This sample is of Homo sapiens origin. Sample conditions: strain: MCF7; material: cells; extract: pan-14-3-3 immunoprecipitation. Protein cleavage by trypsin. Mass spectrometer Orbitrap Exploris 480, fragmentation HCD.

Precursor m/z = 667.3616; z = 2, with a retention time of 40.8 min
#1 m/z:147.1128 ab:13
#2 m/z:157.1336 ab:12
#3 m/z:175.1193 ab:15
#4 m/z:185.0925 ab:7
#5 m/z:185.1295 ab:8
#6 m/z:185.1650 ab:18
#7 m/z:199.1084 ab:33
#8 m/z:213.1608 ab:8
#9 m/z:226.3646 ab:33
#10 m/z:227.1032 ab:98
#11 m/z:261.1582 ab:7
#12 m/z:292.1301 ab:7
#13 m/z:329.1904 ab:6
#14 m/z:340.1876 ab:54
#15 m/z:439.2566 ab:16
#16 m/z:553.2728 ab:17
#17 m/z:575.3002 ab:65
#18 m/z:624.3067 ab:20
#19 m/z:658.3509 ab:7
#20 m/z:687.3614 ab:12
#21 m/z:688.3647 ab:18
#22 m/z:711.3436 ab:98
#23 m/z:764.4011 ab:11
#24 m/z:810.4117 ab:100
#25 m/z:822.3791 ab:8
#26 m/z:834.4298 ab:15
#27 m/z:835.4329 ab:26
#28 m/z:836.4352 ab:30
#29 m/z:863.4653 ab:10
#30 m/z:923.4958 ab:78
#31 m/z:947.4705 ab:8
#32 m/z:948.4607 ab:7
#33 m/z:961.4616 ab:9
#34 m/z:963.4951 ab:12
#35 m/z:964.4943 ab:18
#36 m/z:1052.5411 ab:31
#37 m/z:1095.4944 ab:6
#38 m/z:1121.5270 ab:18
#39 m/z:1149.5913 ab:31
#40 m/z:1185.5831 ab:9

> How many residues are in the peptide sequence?
The peptide is 12 residues long.

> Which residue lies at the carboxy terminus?
Arginine, i.e. R.

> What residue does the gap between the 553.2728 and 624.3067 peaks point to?
The separation is 71.0339, consistent with alanine (A) at residue mass 71.0371.

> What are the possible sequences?
LAPEIVSASQYR (confident, 99%)

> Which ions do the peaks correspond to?
157.1336 = a2 | 175.1193 = y1 | 185.1295 = b2 | 185.1650 = int IV-CO | 199.1084 = int PE-CO | 213.1608 = int IV | 227.1032 = int PE | 292.1301 = int QY | 340.1876 = int PEI | 439.2566 = int PEIV | 553.2728 = y4 | 575.3002 = y10^2 | 624.3067 = y5 | 658.3509 = precursor-H2O^2 | 711.3436 = y6 | 810.4117 = y7 | 923.4958 = y8 | 1052.5411 = y9 | 1149.5913 = y10

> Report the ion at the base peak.
Ion: y7. m/z: 810.4117. Corresponds to the last 7 residues (VSASQYR), charge 1+.

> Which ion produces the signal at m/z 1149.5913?
m/z 1149.5913 is assigned as y10, that is, the last 10 residues (PEIVSASQYR), charge 1+.

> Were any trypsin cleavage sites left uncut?
No, none.